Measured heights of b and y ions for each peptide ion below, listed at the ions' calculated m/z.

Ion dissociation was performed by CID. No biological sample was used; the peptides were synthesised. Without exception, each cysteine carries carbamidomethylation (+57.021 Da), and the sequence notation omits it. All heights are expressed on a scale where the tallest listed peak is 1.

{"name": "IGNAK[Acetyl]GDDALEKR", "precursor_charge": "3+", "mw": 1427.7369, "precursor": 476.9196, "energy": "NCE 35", "peakList": {"171.113": [0.040, "b2"],"175.119": [0.010, "y1"],"285.156": [0.040, "b3"],"303.214": [0.050, "y2"],"308.692": [0.100, "y5 2+"],"356.193": [0.040, "b4"],"366.206": [0.080, "y6 2+"],"423.719": [0.010, "y7 2+"],"432.257": [0.030, "y3"],"452.230": [0.170, "y8 2+"],"526.298": [0.050, "b5"],"537.283": [0.300, "y9 2+"],"545.341": [0.020, "y4"],"563.772": [0.020, "b11 2+"],"572.801": [0.230, "y10 2+"],"583.320": [0.020, "b6"],"616.378": [0.030, "y5"],"629.823": [0.660, "y11 2+"],"658.334": [1.000, "y12 2+"],"698.347": [0.030, "b7"],"731.405": [0.010, "y6"],"813.374": [0.040, "b8"],"903.453": [0.010, "y8"]}}

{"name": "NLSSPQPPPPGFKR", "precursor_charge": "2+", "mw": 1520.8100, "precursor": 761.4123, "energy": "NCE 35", "peakList": {"228.134": [0.030, "b2"],"399.735": [0.020, "y7 2+"],"402.198": [0.020, "b4"],"448.261": [0.180, "y8 2+"],"450.282": [0.020, "y3"],"507.304": [0.010, "y4"],"560.817": [0.130, "y10 2+"],"604.357": [0.120, "y5"],"627.310": [0.050, "b6"],"647.849": [0.140, "y12 2+"],"701.409": [0.100, "y6"],"704.391": [0.060, "y13 2+"],"724.362": [0.020, "b7"],"798.462": [0.160, "y7"],"821.415": [0.010, "b8"],"895.515": [1.000, "y8"],"918.468": [0.010, "b9"],"1023.573": [0.030, "y9"],"1120.626": [0.250, "y10"],"1207.658": [0.040, "y11"],"1294.690": [0.040, "y12"],"1347.706": [0.040, "b13"]}}

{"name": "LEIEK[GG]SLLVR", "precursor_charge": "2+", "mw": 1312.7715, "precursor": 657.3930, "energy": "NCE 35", "peakList": {"243.134": [0.160, "b2"],"274.187": [0.140, "y2"],"356.218": [0.050, "b3"],"387.271": [0.250, "y3"],"415.266": [0.060, "y6 2+"],"479.788": [0.070, "y7 2+"],"485.261": [0.110, "b4"],"500.355": [0.130, "y4"],"536.330": [1.000, "y8 2+"],"587.388": [0.460, "y5"],"600.851": [0.270, "y9 2+"],"727.398": [0.160, "b5"],"814.430": [0.060, "b6"],"829.525": [0.320, "y6"],"927.515": [0.130, "b7"],"958.568": [0.300, "y7"],"1040.599": [0.130, "b8"],"1071.652": [0.220, "y8"],"1139.667": [0.240, "b9"]}}

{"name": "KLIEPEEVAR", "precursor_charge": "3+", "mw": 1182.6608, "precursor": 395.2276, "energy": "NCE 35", "peakList": {"173.116": [0.070, "y3 2+"],"175.119": [0.120, "y1"],"237.637": [0.120, "y4 2+"],"242.186": [0.050, "b2"],"242.660": [0.020, "b4 2+"],"246.156": [0.390, "y2"],"291.186": [0.050, "b5 2+"],"302.158": [0.030, "y5 2+"],"345.224": [0.580, "y3"],"350.685": [0.660, "y6 2+"],"355.270": [0.990, "b3"],"415.206": [0.140, "y7 2+"],"420.229": [0.610, "b7 2+"],"469.763": [0.320, "b8 2+"],"471.748": [0.030, "y8 2+"],"474.267": [1.000, "y4"],"484.313": [0.730, "b4"],"505.282": [0.050, "b9 2+"],"528.290": [0.020, "y9 2+"],"581.366": [0.040, "b5"],"603.310": [0.050, "y5"],"700.362": [0.020, "y6"],"710.408": [0.190, "b6"],"839.451": [0.070, "b7"]}}

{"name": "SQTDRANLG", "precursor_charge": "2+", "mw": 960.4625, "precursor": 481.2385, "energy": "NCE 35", "peakList": {"189.123": [0.150, "y2"],"216.098": [0.270, "b2"],"303.166": [0.030, "y3"],"317.146": [0.050, "b3"],"373.693": [0.020, "y7 2+"],"374.203": [0.030, "y4"],"387.180": [0.070, "b7 2+"],"432.173": [0.030, "b4"],"437.723": [0.040, "y8 2+"],"443.723": [1.000, "b8 2+"],"530.305": [0.030, "y5"],"588.274": [0.050, "b5"],"645.331": [0.120, "y6"],"659.311": [0.080, "b6"],"746.379": [0.690, "y7"],"773.354": [0.310, "b7"]}}

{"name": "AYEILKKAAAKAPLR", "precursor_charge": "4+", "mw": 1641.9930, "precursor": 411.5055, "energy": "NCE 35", "peakList": {"193.132": [0.070, "y3 2+"],"228.650": [0.060, "y4 2+"],"235.108": [0.040, "b2"],"288.203": [0.030, "y2"],"292.698": [0.010, "y5 2+"],"364.150": [0.010, "b3"],"385.256": [0.090, "y3"],"396.576": [0.020, "b11 3+"],"399.253": [0.020, "y8 2+"],"456.293": [0.050, "y4"],"463.301": [0.020, "y9 2+"],"470.305": [1.000, "y13 3+"],"477.234": [0.030, "b4"],"524.659": [0.680, "y14 3+"],"527.348": [0.010, "y10 2+"],"583.890": [0.020, "y11 2+"],"584.388": [0.020, "y5"],"594.361": [0.100, "b11 2+"],"629.880": [0.040, "b12 2+"],"640.432": [0.020, "y12 2+"]}}

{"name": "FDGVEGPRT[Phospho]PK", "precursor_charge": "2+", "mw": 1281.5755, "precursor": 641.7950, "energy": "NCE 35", "peakList": {"244.166": [0.270, "y2"],"263.103": [0.030, "b2"],"320.124": [0.070, "b3"],"368.181": [0.040, "y6 2+"],"419.193": [0.050, "b4"],"425.180": [0.030, "y3"],"429.709": [0.030, "b8 2+"],"432.702": [0.020, "y7 2+"],"482.237": [0.040, "y8 2+"],"510.747": [1.000, "y9 2+"],"520.216": [0.060, "b9 2+"],"548.235": [0.150, "b5"],"568.742": [0.050, "b10 2+"],"581.281": [0.030, "y4"],"605.257": [0.060, "b6"],"678.333": [0.060, "y5"],"702.309": [0.010, "b7"],"735.355": [0.210, "y6"],"858.410": [0.040, "b8"],"864.398": [0.060, "y7"],"1020.487": [0.010, "y9"],"1039.424": [0.130, "b9"],"1135.514": [0.010, "y10"]}}

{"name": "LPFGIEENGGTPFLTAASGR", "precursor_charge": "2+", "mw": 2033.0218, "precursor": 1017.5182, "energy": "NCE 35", "peakList": {"319.172": [0.040, "y3"],"358.213": [0.010, "b3"],"390.210": [0.060, "y4"],"415.234": [0.100, "b4"],"461.247": [0.110, "y5"],"528.318": [0.080, "b5"],"562.294": [0.220, "y6"],"657.361": [0.080, "b6"],"675.378": [0.120, "y7"],"786.403": [0.090, "b7"],"822.447": [0.050, "y8"],"900.446": [0.110, "b8"],"912.450": [0.070, "y18 2+"],"919.500": [1.000, "y9"],"957.468": [0.050, "b9"],"960.976": [0.330, "y19 2+"],"1077.569": [0.210, "y11"],"1115.537": [0.140, "b11"],"1134.590": [0.370, "y12"],"1248.633": [0.290, "y13"],"1359.658": [0.060, "b13"],"1377.676": [0.260, "y14"],"1472.742": [0.050, "b14"],"1506.718": [0.320, "y15"],"1573.790": [0.020, "b15"],"1619.802": [0.040, "y16"],"1644.827": [0.020, "b16"],"1676.824": [0.100, "y17"],"1715.864": [0.030, "b17"],"1823.892": [0.040, "y18"]}}

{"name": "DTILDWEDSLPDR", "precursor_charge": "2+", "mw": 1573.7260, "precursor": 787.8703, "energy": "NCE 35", "peakList": {"290.146": [0.020, "y2"],"330.166": [0.090, "b3"],"387.199": [1.000, "y3"],"443.250": [0.100, "b4"],"500.283": [0.260, "y4"],"558.277": [0.090, "b5"],"587.315": [0.120, "y5"],"623.291": [0.040, "y10 2+"],"679.833": [0.180, "y11 2+"],"702.342": [0.220, "y6"],"730.357": [0.050, "y12 2+"],"744.356": [0.180, "b6"],"831.384": [0.280, "y7"],"873.399": [0.130, "b7"],"988.426": [0.080, "b8"],"1017.464": [0.300, "y8"],"1075.458": [0.200, "b9"],"1132.491": [0.460, "y9"],"1188.542": [0.570, "b10"],"1245.575": [0.240, "y10"],"1285.595": [0.010, "b11"],"1358.659": [0.020, "y11"],"1400.622": [0.010, "b12"]}}

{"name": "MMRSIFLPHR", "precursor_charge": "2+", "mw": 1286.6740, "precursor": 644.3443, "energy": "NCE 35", "peakList": {"263.088": [0.044, "b2"],"312.178": [0.044, "y2"],"383.691": [0.022, "b6 2+"],"391.737": [0.088, "y6 2+"],"409.231": [0.461, "y3"],"419.189": [0.253, "b3"],"435.253": [0.022, "y7 2+"],"440.233": [0.055, "b7 2+"],"488.759": [0.077, "b8 2+"],"506.221": [0.099, "b4"],"513.304": [0.209, "y8 2+"],"522.315": [0.187, "y4"],"557.288": [0.209, "b9 2+"],"578.824": [0.088, "y9 2+"],"619.305": [0.088, "b5"],"669.383": [0.374, "y5"],"766.374": [0.154, "b6"],"782.467": [0.275, "y6"],"869.499": [0.670, "y7"],"879.458": [0.791, "b7"],"976.511": [0.066, "b8"],"1113.570": [1.000, "b9"]}}

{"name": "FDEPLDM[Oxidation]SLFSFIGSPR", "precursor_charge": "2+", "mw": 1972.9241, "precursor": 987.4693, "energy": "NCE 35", "peakList": {"359.204": [0.040, "y3"],"392.145": [0.010, "b3"],"416.225": [0.200, "y4"],"529.309": [0.120, "y5"],"602.282": [0.020, "b5"],"676.378": [0.120, "y6"],"717.309": [0.060, "b6"],"763.410": [0.280, "y7"],"791.900": [1.000, "y14 2+"],"856.422": [0.110, "y15 2+"],"864.344": [0.050, "b7"],"910.478": [0.250, "y8"],"951.376": [0.030, "b8"],"1023.562": [0.070, "y9"],"1064.460": [0.090, "b9"],"1110.594": [0.130, "y10"],"1211.529": [0.120, "b10"],"1257.630": [0.140, "y11"],"1298.561": [0.040, "b11"],"1372.657": [0.110, "y12"],"1445.629": [0.050, "b12"],"1485.741": [0.010, "y13"],"1558.713": [0.150, "b13"],"1582.793": [0.040, "y14"],"1615.735": [0.040, "b14"],"1702.767": [0.050, "b15"]}}

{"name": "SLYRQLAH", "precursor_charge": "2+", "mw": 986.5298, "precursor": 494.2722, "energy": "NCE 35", "peakList": {"156.077": [0.320, "y1"],"201.123": [0.110, "b2"],"227.114": [0.090, "y2"],"260.648": [0.030, "b4 2+"],"312.682": [0.020, "y5 2+"],"340.198": [0.020, "y3"],"364.187": [0.010, "b3"],"381.219": [0.030, "b6 2+"],"394.214": [0.160, "y6 2+"],"416.737": [0.040, "b7 2+"],"450.756": [0.100, "y7 2+"],"468.257": [0.080, "y4"],"520.288": [0.040, "b4"],"624.358": [0.090, "y5"],"648.346": [0.050, "b5"],"761.430": [0.200, "b6"],"787.421": [0.310, "y6"],"832.468": [1.000, "b7"]}}